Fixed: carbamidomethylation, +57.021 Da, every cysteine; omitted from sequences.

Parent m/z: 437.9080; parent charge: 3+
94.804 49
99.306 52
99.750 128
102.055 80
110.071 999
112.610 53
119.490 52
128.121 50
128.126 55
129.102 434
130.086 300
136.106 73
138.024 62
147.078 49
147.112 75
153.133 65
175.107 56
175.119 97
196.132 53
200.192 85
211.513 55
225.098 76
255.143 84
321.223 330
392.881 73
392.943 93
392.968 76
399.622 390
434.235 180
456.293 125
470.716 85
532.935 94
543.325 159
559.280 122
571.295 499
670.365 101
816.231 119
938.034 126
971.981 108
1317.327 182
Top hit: KAQSNLVHSATR
Confidence: 90%
Modifications: none; Formula: C54H94N20O18; Mass error: -2.5 ppm; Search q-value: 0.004; Taxon: Schistosoma mansoni; Measured neutral mass: 1310.702 Da; Order not shown by the fragments: K1-L6, S9-T11
Annotation: 110.071: Imm-H | 571.295: y5 | 434.235: y4 | 670.365: y6 | 175.119: y1

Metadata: The sample was taken from Schistosoma mansoni. Protease: trypsin. Which instrument? Q Exactive HF.